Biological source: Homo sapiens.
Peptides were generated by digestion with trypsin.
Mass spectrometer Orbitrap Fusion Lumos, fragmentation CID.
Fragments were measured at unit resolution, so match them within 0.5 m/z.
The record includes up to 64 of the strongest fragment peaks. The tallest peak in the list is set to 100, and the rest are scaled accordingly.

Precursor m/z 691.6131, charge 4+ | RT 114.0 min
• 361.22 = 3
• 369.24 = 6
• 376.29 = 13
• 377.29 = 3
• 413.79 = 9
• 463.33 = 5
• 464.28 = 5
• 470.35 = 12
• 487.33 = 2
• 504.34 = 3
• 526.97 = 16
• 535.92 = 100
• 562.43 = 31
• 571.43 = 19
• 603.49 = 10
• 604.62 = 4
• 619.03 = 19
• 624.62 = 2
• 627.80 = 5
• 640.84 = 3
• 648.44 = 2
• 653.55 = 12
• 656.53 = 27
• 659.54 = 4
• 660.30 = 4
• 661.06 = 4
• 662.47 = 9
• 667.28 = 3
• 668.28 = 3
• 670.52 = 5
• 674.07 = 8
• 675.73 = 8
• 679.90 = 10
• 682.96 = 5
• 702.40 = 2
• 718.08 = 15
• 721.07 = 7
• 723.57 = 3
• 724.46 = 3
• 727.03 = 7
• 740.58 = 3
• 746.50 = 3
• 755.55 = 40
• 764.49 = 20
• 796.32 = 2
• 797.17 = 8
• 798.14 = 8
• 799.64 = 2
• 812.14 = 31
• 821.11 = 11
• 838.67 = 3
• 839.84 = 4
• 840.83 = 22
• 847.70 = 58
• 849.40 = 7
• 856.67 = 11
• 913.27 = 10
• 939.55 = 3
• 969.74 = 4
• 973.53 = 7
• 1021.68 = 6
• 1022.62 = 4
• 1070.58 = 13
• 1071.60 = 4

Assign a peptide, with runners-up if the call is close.
[+229.1629]-DESHQILALSEGLAPPSGEPHPPR (very high, 99%)

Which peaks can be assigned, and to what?
369.24 y3, 603.49 y5, 973.53 y9, 1070.58 y10, 535.92 y10++, 627.80 y12++, 656.53 y13++, 721.07 y14++, 764.49 y15++, 821.11 y16++, 856.67 y17++, 913.27 y18++, 969.74 y19++, 413.79 b5++, 939.55 b6, 470.35 b6++, 526.97 b7++, 562.43 b8++, 662.47 b10++, 755.55 b12++, 812.14 b13++, 847.70 b14++, 571.43 y11++ or y17+++, 619.03 b9++ or y12-H2O++, 604.62 y5 isotope, 1071.60 y10 isotope

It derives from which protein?
Pericentrin (PCNT, O95613), residues 2401 to 2424.

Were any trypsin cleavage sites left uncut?
The peptide contains none.